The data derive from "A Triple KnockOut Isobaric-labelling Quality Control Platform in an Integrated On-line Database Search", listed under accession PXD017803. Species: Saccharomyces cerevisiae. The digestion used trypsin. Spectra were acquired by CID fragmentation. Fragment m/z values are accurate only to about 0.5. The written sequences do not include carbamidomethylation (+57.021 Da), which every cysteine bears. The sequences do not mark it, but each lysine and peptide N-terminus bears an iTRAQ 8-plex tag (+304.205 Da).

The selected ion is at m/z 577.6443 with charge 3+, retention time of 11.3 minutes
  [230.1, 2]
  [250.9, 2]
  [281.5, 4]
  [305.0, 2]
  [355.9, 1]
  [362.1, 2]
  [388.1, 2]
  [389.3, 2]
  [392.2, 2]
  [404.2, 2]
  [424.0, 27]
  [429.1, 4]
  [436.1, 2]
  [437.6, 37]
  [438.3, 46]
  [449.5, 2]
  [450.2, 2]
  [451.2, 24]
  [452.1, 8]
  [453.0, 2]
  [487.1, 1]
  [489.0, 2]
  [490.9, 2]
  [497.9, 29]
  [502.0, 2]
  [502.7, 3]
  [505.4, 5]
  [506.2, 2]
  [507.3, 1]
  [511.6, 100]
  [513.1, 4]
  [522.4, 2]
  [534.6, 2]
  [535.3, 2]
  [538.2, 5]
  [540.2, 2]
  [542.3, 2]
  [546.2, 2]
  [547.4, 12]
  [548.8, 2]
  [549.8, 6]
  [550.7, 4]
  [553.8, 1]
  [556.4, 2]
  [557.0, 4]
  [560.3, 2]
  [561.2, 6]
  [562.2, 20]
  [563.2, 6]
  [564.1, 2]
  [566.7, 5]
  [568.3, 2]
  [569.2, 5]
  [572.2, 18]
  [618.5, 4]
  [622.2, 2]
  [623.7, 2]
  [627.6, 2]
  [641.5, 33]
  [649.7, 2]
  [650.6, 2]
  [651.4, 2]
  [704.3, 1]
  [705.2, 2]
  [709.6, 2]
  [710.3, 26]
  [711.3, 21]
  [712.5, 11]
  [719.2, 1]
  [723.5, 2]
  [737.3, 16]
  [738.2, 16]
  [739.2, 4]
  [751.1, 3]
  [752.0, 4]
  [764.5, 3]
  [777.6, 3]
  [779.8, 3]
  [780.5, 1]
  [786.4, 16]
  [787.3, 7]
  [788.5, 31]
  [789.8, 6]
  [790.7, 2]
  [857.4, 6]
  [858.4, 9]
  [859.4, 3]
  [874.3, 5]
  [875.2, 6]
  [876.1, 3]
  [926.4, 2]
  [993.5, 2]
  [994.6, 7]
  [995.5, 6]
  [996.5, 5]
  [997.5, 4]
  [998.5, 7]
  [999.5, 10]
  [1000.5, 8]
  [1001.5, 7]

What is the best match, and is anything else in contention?
  GPYDHFMQK | confident, 98%

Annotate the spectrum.
451.2  y1
710.3  y3
857.4  y4
994.6  y5
497.9  y5²⁺
737.3  b4
874.3  b5
437.6  b5²⁺
511.6  b6²⁺
562.2  y2-NH3
452.1  y1 13C
563.2  y2-NH3 13C

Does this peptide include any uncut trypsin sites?
Count: 0.